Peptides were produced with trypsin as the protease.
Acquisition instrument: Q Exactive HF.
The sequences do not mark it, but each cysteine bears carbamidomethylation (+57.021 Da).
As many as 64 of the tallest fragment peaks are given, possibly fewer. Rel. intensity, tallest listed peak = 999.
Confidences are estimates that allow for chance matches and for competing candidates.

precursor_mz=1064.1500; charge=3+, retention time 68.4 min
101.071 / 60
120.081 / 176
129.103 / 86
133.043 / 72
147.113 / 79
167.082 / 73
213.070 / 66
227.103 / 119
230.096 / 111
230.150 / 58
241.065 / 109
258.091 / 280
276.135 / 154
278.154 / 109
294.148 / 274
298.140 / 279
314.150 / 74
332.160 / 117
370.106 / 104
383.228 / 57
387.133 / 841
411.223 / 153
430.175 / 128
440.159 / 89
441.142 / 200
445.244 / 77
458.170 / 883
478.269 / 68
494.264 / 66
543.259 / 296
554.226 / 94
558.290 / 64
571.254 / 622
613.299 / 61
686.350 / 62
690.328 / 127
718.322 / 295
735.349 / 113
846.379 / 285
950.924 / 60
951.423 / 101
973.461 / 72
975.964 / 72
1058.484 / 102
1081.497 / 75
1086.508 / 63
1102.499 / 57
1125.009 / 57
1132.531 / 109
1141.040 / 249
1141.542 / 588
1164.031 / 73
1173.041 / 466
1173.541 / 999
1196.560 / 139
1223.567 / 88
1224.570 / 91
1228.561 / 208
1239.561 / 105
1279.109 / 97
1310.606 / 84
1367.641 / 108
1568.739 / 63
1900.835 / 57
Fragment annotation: b3 387.133 | b2 258.091 | y2 294.148 | immonium F 120.081 | int PSF 332.160 | a2 230.096 | y10 1239.561 | precursor-NH3^3 1058.484 | y1-H2O 129.103 | y1 147.113 | int PSFL 445.244 | int PSF-H2O 314.150 | y8 973.461 | a1 133.043 | y4 494.264 | immonium Q 101.071 | y2-CH4SO 230.150 | y9 1102.499
Peptide call: CPESLFQPSFLGMESAGIHETTYNSIM(+15.99)K [0.85]; or none of these [0.15]
Formula: C139H212N34O46S3
Calculated mass: 3189.4457 Da
Precursor error: -5.5 ppm
Share of listed intensity explained: 24%
Neutral mass: 3189.428 Da
Stretches of unproven order: C1-P2, S4-I18, T21-N24, S25-I26